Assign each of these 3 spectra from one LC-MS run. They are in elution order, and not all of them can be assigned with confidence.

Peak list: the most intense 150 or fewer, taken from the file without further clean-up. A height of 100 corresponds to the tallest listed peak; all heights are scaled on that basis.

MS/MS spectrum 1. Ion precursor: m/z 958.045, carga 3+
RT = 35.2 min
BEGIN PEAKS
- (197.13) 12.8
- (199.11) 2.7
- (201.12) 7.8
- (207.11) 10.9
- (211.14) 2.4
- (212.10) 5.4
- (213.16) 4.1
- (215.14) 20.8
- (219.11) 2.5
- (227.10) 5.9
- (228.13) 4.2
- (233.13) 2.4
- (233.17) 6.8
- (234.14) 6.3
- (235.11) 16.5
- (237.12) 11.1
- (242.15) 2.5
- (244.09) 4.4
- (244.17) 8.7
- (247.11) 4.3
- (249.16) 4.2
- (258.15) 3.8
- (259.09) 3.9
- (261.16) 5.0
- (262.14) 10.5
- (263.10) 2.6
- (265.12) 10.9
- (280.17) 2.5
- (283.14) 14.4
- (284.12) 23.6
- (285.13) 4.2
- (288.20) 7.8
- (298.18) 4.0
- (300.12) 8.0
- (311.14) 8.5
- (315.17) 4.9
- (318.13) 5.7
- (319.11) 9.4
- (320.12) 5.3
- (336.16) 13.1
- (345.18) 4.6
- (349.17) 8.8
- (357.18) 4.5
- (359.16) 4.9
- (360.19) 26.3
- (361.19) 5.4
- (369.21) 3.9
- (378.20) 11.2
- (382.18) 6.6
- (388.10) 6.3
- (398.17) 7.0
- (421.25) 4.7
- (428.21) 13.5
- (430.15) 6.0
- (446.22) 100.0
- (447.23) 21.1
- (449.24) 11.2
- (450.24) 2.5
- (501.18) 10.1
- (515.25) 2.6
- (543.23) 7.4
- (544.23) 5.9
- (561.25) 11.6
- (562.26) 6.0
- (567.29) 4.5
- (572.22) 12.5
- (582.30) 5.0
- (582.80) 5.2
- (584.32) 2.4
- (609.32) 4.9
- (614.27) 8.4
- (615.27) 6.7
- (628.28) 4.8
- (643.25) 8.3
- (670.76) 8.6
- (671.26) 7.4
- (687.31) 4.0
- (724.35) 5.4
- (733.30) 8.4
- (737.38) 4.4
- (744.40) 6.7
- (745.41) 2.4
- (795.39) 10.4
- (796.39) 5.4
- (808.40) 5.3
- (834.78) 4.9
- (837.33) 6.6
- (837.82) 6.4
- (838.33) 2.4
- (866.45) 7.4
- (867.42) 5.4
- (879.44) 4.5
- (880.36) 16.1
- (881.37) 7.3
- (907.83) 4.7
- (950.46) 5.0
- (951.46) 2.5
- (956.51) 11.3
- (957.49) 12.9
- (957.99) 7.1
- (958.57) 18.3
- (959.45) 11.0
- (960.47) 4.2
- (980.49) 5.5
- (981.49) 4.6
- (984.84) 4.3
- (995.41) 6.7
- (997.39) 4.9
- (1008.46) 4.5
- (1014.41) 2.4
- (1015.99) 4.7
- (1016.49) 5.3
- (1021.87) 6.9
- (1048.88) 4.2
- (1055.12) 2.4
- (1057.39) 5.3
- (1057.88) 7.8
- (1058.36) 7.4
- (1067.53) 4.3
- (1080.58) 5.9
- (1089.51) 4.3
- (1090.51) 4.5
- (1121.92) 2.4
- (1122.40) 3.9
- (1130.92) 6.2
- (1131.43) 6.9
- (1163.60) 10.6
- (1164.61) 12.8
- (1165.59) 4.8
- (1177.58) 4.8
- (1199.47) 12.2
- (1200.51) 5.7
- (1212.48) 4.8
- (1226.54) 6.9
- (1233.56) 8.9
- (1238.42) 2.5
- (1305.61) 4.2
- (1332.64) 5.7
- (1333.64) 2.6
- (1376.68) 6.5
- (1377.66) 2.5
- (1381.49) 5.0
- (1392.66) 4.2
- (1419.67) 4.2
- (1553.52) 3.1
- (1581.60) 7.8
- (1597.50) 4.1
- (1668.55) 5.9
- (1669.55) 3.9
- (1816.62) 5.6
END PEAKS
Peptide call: LTYAYFAGGDAGDAFDGFDFGDDPSDK and a calcium ion in place of two protons (+37.947 Da), position not fixed by the fragments (very likely)
Precursor neutral mass: 2871.113 Da
Fragment ions: 197.13 (b2-H2O), 215.14 (b2), 244.09 (internal-GDA), 262.14 (y2), 300.12 (internal-DPS), 320.12 (internal-FDG), 336.16 (internal-TYA), 349.17 (y3), 360.19 (b3-H2O), 361.19 (b3-H2O iso1), 378.20 (b3), 382.18 (internal-AYF), 398.17 (internal-YAY), 421.25 (a4), 428.21 (y4-H2O), 446.22 (y4), 447.23 (y4 iso1), 449.24 (b4), 450.24 (b4 iso1), 561.25 (y5), 562.26 (y5 iso1), 733.30 (y7), 834.78 (y15-NH3²⁺), 880.36 (y8), 881.37 (y8 iso1), 984.84 (y19-NH3²⁺), 995.41 (y9), 1021.87 (y20²⁺), 1048.88 (y21-NH3²⁺), 1057.39 (y21²⁺), 1121.92 (y22-H2O²⁺), 1122.40 (y22-NH3²⁺), 1130.92 (y22²⁺), 1131.43 (y22²⁺ iso1), 1199.47 (y11), 1668.55 (y15-NH3), 1669.55 (y15-NH3 iso1)

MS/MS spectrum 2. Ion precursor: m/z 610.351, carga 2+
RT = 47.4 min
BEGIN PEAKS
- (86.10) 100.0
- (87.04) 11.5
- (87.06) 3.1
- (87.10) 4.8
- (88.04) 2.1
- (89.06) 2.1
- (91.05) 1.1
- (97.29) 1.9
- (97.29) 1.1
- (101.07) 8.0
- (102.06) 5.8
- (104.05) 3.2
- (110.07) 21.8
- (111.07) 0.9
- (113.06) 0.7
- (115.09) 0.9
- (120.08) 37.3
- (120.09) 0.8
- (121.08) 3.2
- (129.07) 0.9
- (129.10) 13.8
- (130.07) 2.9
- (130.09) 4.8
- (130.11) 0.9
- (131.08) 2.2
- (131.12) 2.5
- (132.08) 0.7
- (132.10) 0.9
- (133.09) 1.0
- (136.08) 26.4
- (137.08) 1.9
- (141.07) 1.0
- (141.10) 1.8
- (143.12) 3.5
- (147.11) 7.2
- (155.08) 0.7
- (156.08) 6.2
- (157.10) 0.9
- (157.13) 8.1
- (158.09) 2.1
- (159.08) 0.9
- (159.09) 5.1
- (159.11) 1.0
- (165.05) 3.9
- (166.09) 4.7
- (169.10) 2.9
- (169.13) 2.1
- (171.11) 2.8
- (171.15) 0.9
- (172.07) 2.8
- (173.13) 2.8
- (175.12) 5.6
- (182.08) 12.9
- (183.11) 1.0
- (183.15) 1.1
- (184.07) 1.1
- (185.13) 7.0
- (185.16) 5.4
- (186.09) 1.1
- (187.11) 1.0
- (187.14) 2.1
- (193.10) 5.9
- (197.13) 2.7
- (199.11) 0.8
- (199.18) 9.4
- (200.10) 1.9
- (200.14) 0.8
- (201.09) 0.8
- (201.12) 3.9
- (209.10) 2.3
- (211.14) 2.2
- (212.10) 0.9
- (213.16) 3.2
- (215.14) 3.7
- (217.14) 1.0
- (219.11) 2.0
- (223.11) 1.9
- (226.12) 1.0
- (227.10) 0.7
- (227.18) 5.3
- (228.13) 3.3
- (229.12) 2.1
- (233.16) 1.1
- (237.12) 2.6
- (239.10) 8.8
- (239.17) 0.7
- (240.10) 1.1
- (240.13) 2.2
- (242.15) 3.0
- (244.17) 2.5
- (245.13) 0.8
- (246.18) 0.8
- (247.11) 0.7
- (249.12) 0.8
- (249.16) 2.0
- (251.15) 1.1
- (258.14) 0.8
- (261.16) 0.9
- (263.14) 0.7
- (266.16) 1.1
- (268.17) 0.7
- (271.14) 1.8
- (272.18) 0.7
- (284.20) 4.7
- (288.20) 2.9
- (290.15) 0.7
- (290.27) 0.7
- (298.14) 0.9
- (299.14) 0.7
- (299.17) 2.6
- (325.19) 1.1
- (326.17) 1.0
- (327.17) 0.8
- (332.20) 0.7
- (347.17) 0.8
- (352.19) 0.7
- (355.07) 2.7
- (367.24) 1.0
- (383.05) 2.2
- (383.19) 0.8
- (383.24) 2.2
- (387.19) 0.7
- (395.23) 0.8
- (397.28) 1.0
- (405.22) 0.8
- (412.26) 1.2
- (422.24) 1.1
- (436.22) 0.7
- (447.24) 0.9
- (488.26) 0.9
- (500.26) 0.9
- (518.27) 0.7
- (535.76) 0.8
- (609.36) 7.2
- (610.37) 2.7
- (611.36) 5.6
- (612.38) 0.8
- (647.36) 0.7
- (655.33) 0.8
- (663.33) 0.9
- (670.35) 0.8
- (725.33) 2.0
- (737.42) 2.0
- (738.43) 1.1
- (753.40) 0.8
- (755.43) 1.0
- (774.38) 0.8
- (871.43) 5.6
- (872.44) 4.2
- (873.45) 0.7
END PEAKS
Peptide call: LQGLLETLLGY (toss-up)
Precursor neutral mass: 1218.687 Da
Fragment ions: 86.10 (L/I immonium), 87.10 (L/I immonium iso1), 101.07 (Q immonium), 102.06 (E immonium), 136.08 (Y immonium), 137.08 (Y immonium iso1), 182.08 (y1), 239.10 (y2), 240.10 (y2 iso1), 242.15 (b2), 284.20 (internal-GLL), 299.17 (b3), 352.19 (y3), 395.23 (b4-NH3), 412.26 (b4), 737.42 (b7-H2O), 755.43 (b7)

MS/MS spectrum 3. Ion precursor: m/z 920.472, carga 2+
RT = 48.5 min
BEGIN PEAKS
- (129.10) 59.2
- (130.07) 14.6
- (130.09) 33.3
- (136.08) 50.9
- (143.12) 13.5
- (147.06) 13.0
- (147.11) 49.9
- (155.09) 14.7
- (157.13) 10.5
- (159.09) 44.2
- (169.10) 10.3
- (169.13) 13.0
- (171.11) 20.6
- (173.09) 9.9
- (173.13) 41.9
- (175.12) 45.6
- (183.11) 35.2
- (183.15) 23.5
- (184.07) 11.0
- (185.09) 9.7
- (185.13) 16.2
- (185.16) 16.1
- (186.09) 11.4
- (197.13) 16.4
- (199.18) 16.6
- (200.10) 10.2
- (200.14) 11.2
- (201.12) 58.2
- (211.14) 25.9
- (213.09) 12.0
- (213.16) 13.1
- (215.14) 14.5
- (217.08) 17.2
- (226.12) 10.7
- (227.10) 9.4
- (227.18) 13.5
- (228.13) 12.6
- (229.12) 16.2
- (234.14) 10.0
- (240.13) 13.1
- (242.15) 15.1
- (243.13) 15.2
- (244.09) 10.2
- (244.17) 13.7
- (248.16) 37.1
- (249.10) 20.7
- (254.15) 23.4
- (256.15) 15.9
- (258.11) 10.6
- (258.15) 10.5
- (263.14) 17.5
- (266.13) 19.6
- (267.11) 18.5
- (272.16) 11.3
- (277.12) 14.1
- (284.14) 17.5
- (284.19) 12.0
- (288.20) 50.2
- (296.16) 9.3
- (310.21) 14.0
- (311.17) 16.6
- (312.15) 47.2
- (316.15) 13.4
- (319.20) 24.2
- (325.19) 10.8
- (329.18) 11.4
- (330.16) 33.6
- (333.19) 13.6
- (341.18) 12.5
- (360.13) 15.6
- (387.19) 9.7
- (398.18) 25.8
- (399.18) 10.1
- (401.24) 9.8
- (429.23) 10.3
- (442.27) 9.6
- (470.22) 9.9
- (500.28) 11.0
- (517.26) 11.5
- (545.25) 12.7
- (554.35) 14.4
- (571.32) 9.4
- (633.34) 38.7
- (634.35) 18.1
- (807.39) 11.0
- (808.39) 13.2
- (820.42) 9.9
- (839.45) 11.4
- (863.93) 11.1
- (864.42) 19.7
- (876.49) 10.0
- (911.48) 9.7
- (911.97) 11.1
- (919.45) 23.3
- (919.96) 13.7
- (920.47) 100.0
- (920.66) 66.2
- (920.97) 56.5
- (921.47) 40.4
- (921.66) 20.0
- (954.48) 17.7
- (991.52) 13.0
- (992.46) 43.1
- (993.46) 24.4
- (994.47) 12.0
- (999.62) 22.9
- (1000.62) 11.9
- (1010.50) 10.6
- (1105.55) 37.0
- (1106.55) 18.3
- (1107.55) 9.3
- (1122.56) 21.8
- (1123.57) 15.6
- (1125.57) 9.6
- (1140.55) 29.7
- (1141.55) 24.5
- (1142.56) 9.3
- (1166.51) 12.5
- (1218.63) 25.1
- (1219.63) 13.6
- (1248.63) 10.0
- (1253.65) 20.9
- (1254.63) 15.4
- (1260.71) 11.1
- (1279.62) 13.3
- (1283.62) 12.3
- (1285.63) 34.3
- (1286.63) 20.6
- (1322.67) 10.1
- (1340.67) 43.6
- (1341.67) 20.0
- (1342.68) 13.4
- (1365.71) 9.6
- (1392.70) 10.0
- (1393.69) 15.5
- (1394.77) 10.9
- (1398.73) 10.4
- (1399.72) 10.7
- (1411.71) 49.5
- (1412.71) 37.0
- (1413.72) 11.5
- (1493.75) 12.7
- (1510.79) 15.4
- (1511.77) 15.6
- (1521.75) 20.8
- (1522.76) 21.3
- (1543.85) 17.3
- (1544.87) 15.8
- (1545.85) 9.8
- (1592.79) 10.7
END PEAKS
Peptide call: LSEVASLWEELLEATK with a sodium ion in place of a proton (+21.982 Da); the site is not settled (very likely)
Precursor neutral mass: 1838.929 Da
Fragment ions: 129.10 (y1-H2O), 130.09 (y1-NH3), 147.11 (y1), 159.09 (W immonium), 173.13 (a2), 183.11 (b2-H2O), 201.12 (b2), 240.13 (internal-VAS-H2O), 248.16 (y2), 254.15 (internal-ASL-H2O), 258.15 (internal-VAS), 272.16 (internal-ASL), 312.15 (b3-H2O), 316.15 (internal-SEV), 319.20 (y3), 330.16 (b3), 387.19 (internal-SEVA), 401.24 (a4), 429.23 (b4), 820.42 (y14²⁺), 863.93 (y15²⁺), 864.42 (y15²⁺ iso1), 920.47 (p²⁺), 920.97 (p²⁺ iso1), 921.47 (p²⁺ iso2), 954.48 (y8), 1140.55 (y9), 1141.55 (y9 iso1), 1142.56 (y9 iso2), 1253.65 (y10), 1279.62 (b11), 1322.67 (y11-H2O), 1340.67 (y11), 1341.67 (y11 iso1), 1342.68 (y11 iso2), 1392.70 (b12), 1393.69 (y12-H2O), 1411.71 (y12), 1412.71 (y12 iso1), 1413.72 (y12 iso2), 1493.75 (y13-NH3), 1510.79 (y13), 1521.75 (b13), 1522.76 (b13 iso1), 1592.79 (b14)

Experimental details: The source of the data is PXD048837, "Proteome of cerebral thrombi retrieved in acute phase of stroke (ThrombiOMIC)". Sample organism: Homo sapiens. Thrombi homogenized in urea/thiourea/DDM/DTT lysis buffer, 100 µg protein short-run on urea PAGE, gel cut at 40 kDa, in-gel trypsin digestion; nanoLC (EASY-Spray C18, 120 min gradient) on Q Exactive Plus, label-free DDA. Protease: trypsin. Tandem mass spectra were obtained by HCD.